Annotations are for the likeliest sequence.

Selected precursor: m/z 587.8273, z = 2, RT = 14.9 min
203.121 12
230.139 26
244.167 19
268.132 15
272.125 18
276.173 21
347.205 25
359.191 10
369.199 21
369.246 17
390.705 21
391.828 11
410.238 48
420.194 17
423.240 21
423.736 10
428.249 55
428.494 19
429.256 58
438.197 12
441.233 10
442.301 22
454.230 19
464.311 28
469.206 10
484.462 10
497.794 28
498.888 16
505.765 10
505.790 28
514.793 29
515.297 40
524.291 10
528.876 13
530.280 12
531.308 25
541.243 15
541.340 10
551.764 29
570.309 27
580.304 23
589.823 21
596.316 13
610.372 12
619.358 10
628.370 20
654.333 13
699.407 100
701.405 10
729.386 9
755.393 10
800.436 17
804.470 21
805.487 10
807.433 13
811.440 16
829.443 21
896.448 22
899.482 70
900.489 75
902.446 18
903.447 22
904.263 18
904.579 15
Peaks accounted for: y2 (244.167), internal AEA (272.125), b2 (276.173), b3 (347.205), y4-H2O (410.238), y4 (428.249), y9-H2O 2+ (441.233), b10-H2O 2+ (505.765), y5 (541.340), y6 (628.370), y7 (699.407), b7-H2O (729.386), y9 (899.482), y9 isotope (900.489)
Proposed peptides:
#1 FKAEASLPSPK | 99%
Elemental formula: C54H87N13O16 | Theoretical neutral mass: 1173.6394 Da | Mass error: +0.6 ppm | Bond coverage: 7 of 10 | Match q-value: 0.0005 | Stretches of unproven order: F1-K2, P8-S9, P10-K11

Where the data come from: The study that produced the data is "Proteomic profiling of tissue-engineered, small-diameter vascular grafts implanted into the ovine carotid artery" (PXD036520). The sample was prepared from Ovis aries. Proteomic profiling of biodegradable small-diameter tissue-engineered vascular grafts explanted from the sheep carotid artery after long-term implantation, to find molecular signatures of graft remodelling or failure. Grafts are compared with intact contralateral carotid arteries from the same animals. Proteolysis: trypsin. Spectra were acquired on timsTOF Pro.